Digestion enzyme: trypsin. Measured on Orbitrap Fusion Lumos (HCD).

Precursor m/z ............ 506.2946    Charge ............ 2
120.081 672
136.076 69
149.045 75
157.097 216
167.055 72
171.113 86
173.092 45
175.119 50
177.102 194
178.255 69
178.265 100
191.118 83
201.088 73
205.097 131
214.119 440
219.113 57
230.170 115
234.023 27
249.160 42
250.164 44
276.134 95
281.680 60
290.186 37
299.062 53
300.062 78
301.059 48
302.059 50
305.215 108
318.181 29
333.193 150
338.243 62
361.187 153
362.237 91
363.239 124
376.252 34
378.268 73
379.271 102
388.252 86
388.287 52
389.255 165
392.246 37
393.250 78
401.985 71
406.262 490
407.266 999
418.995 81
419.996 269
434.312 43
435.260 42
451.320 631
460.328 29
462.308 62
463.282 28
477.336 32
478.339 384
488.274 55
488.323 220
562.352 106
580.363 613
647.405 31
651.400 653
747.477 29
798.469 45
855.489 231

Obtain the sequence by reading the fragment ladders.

Precursor record: m/z 506.2946 | charge 2+ | neutral mass 1010.575 Da.

Starting from water plus a proton (19.018), the y series reads from the C-terminus:
y1 451.320: +432.302 = K(+304.21)
y2 580.363: +129.043 = E
y3 651.400: +71.037 = A
y4 798.469: +147.069 = F
Delta mass, final y ion to intact peptide (MH+): 213.11 = perhaps G + R, or N + V (order unknown)

Beginning at a proton (1.007), read the b ions from the N-terminus:
b? 214.119: +213.112 = perhaps G + R, or N + V (order unknown)
b? 361.187: +147.068 = F
Delta mass, final b ion to full peptide (MH+ minus water): 632.38 = a gap of unknown composition

Sequence with mass gaps: <213.112>FAEK[TMTpro].

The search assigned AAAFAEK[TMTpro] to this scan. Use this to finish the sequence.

213.112 = AAA (calculated 213.111)
The peptide's calculated mass is 1010.572 Da.

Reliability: 0.98
Marked peaks:
m/z 120.081: Imm-F
m/z 214.119: b3
m/z 305.215: whole tag
m/z 333.193: a4
m/z 361.187: b4
m/z 435.260: y5^2
m/z 451.320: y1
m/z 562.352: y2-H2O
m/z 580.363: y2
m/z 651.400: y3
m/z 798.469: y4